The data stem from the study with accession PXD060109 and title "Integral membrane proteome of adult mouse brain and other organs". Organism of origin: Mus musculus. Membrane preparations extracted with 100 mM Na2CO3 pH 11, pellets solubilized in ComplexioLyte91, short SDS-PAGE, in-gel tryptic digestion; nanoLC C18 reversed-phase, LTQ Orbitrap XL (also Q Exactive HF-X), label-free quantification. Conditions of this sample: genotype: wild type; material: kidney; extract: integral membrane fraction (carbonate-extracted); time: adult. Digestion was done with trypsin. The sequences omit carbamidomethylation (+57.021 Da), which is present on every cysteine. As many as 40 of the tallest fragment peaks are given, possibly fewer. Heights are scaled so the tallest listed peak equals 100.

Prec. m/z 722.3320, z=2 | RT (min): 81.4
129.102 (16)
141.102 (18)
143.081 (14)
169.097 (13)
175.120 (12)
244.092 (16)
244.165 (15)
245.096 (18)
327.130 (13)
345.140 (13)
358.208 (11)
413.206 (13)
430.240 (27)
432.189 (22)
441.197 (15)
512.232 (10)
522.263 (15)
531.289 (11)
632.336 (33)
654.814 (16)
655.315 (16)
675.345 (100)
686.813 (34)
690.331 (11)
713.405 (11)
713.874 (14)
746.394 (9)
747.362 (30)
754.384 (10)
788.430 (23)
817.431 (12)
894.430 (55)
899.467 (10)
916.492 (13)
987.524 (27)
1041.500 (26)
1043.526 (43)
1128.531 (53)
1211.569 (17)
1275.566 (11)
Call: APM(+15.99)SFFDTTPTGR
Posterior probability: 99%
Other possibilities: none in contention
Modifications: oxidation on M3 | Chemical formula: C63H94N16O21S | Calculated mass: 1442.6500 Da | Error: -0.4 ppm | Backbone bonds with an ion: 10 of 12 | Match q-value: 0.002
Peak assignments: {"a2": 141.102, "b2": 169.097, "y1": 175.120, "y4": 430.240, "y5": 531.289, "y6": 632.336, "y12-64^2+": 654.814, "y12-64^2+ 13C": 655.315, "y12^2+": 686.813, "p-64^2+": 690.331, "y7": 747.362, "y8": 894.430, "y9": 1041.500, "y10": 1128.531, "y11-64": 1211.569, "y11": 1275.566}
Apparently also in the isolation window: QDTLAQIPGYNPK (2+, m/z 722.88): b2 244.092, y2 244.165, b3 345.140, y3 358.208, y6 675.345, y7 788.430, y8 916.492, y9 987.524